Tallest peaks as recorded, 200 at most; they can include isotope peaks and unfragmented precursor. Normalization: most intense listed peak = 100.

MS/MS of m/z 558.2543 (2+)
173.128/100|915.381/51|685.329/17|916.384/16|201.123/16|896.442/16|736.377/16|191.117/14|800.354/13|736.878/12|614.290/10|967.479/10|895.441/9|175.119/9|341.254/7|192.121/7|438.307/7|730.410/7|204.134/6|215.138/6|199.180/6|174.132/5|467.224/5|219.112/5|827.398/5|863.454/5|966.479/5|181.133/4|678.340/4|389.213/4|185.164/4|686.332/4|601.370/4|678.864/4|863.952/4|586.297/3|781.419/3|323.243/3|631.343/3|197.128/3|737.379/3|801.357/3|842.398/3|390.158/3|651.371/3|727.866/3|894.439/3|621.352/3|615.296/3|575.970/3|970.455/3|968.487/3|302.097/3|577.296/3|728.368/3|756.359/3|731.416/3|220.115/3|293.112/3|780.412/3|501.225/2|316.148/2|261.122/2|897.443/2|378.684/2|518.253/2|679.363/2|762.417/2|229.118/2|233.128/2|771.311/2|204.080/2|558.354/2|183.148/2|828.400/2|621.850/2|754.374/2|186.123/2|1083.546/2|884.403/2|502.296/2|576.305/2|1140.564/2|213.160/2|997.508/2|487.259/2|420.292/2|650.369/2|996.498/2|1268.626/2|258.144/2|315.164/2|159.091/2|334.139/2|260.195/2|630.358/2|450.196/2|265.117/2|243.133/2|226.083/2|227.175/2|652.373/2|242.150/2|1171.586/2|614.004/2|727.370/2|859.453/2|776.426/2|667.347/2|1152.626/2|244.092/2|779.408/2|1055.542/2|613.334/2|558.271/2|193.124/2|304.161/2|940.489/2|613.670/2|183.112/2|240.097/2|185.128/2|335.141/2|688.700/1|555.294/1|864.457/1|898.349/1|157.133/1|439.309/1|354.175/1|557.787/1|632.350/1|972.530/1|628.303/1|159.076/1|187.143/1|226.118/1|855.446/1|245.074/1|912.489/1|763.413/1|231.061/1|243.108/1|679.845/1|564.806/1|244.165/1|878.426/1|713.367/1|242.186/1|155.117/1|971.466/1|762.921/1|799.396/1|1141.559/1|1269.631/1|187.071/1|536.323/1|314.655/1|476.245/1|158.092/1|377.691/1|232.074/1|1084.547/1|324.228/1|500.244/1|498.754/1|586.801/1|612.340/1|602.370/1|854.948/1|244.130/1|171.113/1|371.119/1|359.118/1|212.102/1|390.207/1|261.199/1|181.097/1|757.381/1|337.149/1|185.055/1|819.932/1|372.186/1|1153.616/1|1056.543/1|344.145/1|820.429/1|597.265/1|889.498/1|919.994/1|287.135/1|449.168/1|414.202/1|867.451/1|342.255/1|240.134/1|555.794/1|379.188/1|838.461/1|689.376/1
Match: SIDDAFYER (confidence 99%)
Modified residues: none
Molecular formula: C49H70N12O18
Theoretical neutral mass: 1114.4931 Da
Explained intensity: 43%
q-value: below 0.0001
Organism: Phaeodactylum tricornutum
Precursor neutral mass: 1114.494 Da
Order taken from the database: S1-I2
Peak assignments: 158.092: y1-NH3; 159.076: internal DA-CO; 173.128: a2; 174.132: a2 M+1; 175.119: y1; 183.112: b2-H2O; 187.071: internal DA; 191.117: internal AF-CO; 201.123: b2; 219.112: internal AF; 229.118: internal ID; 231.061: internal DD; 265.117: internal YE-CO; 287.135: y2-NH3; 293.112: internal YE; 302.097: internal DDA; 304.161: y2; 316.148: b3; 334.139: internal DAF; 344.145: internal IDD; 449.168: internal DDAF; 450.196: y3-NH3; 467.224: y3; 597.265: y4-NH3; 614.290: y4; 615.296: y4 M+1; 685.329: y5; 686.332: y5 M+1; 800.354: y6; 801.357: y6 M+1; 898.349: y7-NH3; 915.381: y7; 916.384: y7 M+1

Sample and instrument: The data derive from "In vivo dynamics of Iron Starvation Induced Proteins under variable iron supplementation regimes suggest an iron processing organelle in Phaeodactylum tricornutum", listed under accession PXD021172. Source organism: Phaeodactylum tricornutum. Sample details: material: cells. Cleavage enzyme: trypsin. Data acquired on Q Exactive Plus.